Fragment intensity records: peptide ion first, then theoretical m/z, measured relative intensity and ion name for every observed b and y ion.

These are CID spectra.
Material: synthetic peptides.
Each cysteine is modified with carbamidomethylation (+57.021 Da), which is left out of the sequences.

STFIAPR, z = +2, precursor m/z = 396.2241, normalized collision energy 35
m/z 175.119 | height 9 | ion y1
m/z 189.087 | height 364 | ion b2
m/z 272.172 | height 102 | ion y2
m/z 302.184 | height 793 | ion y5++
m/z 336.155 | height 176 | ion b3
m/z 343.209 | height 588 | ion y3
m/z 352.708 | height 24 | ion y6++
m/z 449.239 | height 266 | ion b4
m/z 456.293 | height 575 | ion y4
m/z 520.277 | height 57 | ion b5
m/z 603.361 | height 999 | ion y5
m/z 617.329 | height 6 | ion b6
m/z 704.409 | height 1 | ion y6

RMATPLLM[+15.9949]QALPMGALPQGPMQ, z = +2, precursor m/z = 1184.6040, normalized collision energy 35
m/z 359.186 | height 5 | ion b3
m/z 375.170 | height 20 | ion y3
m/z 432.191 | height 71 | ion y4
m/z 460.234 | height 29 | ion b4
m/z 557.286 | height 4 | ion b5
m/z 560.250 | height 13 | ion y5
m/z 657.302 | height 696 | ion y6
m/z 670.365 | height 31 | ion b12++
m/z 670.370 | height 31 | ion b6
m/z 770.387 | height 116 | ion y7
m/z 783.455 | height 53 | ion b7
m/z 799.914 | height 14 | ion b15++
m/z 841.424 | height 11 | ion y8
m/z 856.456 | height 14 | ion b16++
m/z 898.445 | height 46 | ion y9
m/z 904.983 | height 6 | ion b17++
m/z 930.490 | height 40 | ion b8
m/z 969.012 | height 12 | ion b18++
m/z 997.523 | height 36 | ion b19++
m/z 1029.486 | height 10 | ion y10
m/z 1046.049 | height 16 | ion b20++
m/z 1058.549 | height 42 | ion b9
m/z 1111.569 | height 149 | ion b21++
m/z 1126.538 | height 940 | ion y11
m/z 1129.586 | height 136 | ion b10
m/z 1239.622 | height 89 | ion y12
m/z 1242.670 | height 999 | ion b11
m/z 1310.660 | height 25 | ion y13
m/z 1339.723 | height 10 | ion b12
m/z 1438.718 | height 28 | ion y14
m/z 1470.763 | height 91 | ion b13
m/z 1527.784 | height 26 | ion b14
m/z 1585.754 | height 23 | ion y15
m/z 1598.822 | height 148 | ion b15
m/z 1698.838 | height 24 | ion y16
m/z 1711.906 | height 952 | ion b16
m/z 1808.958 | height 9 | ion b17
m/z 1908.974 | height 56 | ion y18
m/z 1937.017 | height 64 | ion b18
m/z 1994.038 | height 38 | ion b19

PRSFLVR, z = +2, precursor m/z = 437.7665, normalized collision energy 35
m/z 175.119 | height 635 | ion y1
m/z 254.161 | height 240 | ion b2
m/z 274.187 | height 40 | ion y2
m/z 301.176 | height 22 | ion b5++
m/z 311.190 | height 8 | ion y5++
m/z 341.193 | height 33 | ion b3
m/z 350.711 | height 24 | ion b6++
m/z 387.271 | height 42 | ion y3
m/z 389.240 | height 165 | ion y6++
m/z 488.262 | height 70 | ion b4
m/z 534.340 | height 136 | ion y4
m/z 601.346 | height 444 | ion b5
m/z 621.372 | height 754 | ion y5
m/z 700.414 | height 999 | ion b6
m/z 777.473 | height 2 | ion y6

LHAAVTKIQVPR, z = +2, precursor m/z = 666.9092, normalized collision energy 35
m/z 251.150 | height 484 | ion b2
m/z 272.172 | height 154 | ion y2
m/z 297.174 | height 7 | ion b6++
m/z 322.187 | height 434 | ion b3
m/z 361.221 | height 12 | ion b7++
m/z 371.240 | height 167 | ion y3
m/z 393.224 | height 194 | ion b4
m/z 421.266 | height 70 | ion y7++
m/z 470.801 | height 40 | ion y8++
m/z 492.293 | height 531 | ion b5
m/z 499.299 | height 306 | ion y4
m/z 506.319 | height 52 | ion y9++
m/z 541.838 | height 596 | ion y10++
m/z 579.853 | height 83 | ion b11++
m/z 593.341 | height 198 | ion b6
m/z 610.367 | height 563 | ion y11++
m/z 612.383 | height 616 | ion y5
m/z 721.436 | height 176 | ion b7
m/z 740.478 | height 324 | ion y6
m/z 834.520 | height 128 | ion b8
m/z 841.525 | height 999 | ion y7
m/z 940.594 | height 466 | ion y8
m/z 962.578 | height 130 | ion b9
m/z 1011.631 | height 607 | ion y9
m/z 1061.647 | height 224 | ion b10
m/z 1082.668 | height 965 | ion y10
m/z 1158.699 | height 215 | ion b11
m/z 1219.727 | height 2 | ion y11